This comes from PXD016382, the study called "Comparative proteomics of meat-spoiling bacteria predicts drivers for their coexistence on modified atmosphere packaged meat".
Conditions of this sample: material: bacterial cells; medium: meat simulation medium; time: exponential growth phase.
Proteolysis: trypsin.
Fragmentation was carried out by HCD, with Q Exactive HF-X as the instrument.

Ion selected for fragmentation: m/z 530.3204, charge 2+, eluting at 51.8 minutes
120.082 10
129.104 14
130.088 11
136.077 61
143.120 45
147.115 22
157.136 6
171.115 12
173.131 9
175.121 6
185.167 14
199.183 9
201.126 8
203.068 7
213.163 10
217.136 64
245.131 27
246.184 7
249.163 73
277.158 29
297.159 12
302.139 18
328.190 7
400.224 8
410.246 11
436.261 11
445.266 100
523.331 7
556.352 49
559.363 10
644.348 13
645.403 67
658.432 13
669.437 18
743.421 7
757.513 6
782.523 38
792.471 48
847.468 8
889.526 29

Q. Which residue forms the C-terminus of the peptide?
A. K (lysine).

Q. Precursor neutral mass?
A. In daltons, 1058.626, from (m/z − 1.00728) × 2.

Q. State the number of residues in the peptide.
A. Peptide length = 10 residues.

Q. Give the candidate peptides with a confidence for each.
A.
- GLPFSAQLVK [99%]

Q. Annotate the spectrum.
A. immonium F 120.082 | y1-H2O 129.104 | y1-NH3 130.088 | a2 143.120 | y1 147.115 | b2 171.115 | y2 246.184 | internal-SAQL 400.224 | y8-H2O++ 436.261 | y8++ 445.266 | internal-PFSAQL 644.348 | y6 645.403 | y7 792.471 | y8 889.526

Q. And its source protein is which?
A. Amino acid permease (C122C_1440, A0ABM9V6L4, Leuconostoc gasicomitatum), residues 315 to 324 (shared; other genes: 1).

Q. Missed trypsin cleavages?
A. Zero missed sites.

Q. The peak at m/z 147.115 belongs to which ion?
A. The peak at m/z 147.115 is the ion y1, which here means the last residue (K), charge 1+.

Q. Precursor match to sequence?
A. Theoretical m/z = 530.3135, thus error = +13.0 ppm.